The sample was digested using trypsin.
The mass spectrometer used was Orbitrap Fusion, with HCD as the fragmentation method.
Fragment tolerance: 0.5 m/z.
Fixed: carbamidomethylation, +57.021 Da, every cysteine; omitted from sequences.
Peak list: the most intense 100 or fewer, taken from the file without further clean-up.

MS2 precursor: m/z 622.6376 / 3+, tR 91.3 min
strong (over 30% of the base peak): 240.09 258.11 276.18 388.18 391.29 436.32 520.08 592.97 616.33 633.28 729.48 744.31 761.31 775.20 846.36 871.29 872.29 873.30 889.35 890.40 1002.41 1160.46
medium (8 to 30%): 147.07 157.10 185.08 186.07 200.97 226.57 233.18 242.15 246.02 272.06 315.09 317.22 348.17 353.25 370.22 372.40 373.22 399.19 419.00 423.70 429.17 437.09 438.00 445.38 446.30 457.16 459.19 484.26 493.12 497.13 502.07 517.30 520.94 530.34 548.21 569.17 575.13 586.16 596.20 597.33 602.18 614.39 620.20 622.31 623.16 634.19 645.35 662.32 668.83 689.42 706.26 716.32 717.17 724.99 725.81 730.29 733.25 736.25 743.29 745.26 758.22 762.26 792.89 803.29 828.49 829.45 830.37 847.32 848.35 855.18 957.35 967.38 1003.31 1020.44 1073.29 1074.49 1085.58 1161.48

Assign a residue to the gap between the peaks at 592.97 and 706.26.
Spacing 113.29 -> leucine or isoleucine (L/I), residue mass 113.08.

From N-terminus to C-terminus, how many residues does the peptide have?
Residues: 16.

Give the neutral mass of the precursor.
Mass (neutral) 1864.891 Da, computed as (m/z − 1.00728) × 3.

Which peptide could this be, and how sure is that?
MNAEFISAIQQLEDEK
Reliability: confident, 99%

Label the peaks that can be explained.
- y_1, 147.07
- b_2, 246.02
- y_2, 276.18
- b_3 or y_5^2, 317.22
- y_3, 391.29
- y_8^2 or y_4-18, 502.07
- y_4, 520.08
- y_4 M+1, 520.94
- b_5-18, 575.13
- b_5, 592.97
- y_5, 633.28
- y_5 M+1, 634.19
- b_6, 706.26
- b_13-18^2, 729.48
- y_6-18, 743.29
- y_6, 761.31
- y_6 M+1, 762.26
- y_13^2 or b_7-18, 775.20
- y_7, 889.35
- y_7 M+1, 890.40
- y_8, 1002.41
- y_8 M+1, 1003.31
- y_10, 1160.46
- y_10 M+1, 1161.48

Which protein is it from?
Transcription termination/antitermination protein NusA (nusA, D6GRW9), residues 1 to 16.

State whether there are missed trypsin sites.
None were missed.